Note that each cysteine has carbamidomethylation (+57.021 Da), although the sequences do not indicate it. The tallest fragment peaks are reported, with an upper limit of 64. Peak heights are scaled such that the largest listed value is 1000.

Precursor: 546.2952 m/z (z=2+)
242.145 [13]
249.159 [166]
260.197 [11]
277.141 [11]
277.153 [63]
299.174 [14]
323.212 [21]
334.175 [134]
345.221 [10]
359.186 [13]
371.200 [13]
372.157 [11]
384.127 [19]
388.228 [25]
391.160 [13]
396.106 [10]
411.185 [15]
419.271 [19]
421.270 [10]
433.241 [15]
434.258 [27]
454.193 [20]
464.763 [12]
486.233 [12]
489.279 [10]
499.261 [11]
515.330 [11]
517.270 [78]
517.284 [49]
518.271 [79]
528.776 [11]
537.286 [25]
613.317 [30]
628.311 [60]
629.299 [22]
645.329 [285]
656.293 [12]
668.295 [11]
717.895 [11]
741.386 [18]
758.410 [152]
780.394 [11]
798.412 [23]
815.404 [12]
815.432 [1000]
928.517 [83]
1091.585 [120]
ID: YLGLQENVR - near certain
Mods: none; Monoisotopic mass: 1090.5771 Da; Bond coverage: 6 of 8; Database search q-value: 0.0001
Peak assignments:
- y3, 388.23
- y4, 517.27
- y5, 645.33
- y6, 758.41
- y7, 815.43
- y8, 928.52
- y8²⁺, 464.76
- b2, 277.15
- b3, 334.18
- y3-NH3, 371.20
- y4-H2O, 499.26
- y6-NH3, 741.39
- y7-NH3, 798.41
- a2, 249.16
- precursor-H2O²⁺, 537.29
- precursor, 1091.59

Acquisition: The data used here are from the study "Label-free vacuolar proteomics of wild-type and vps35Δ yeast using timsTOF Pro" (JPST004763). Taxonomy: Saccharomyces cerevisiae. Sample conditions: strain: BY4741; material: isolated vacuoles; genotype: vps35 deletion; time: stationary phase. Digestion: trypsin. Note that the instrument was timsTOF Pro.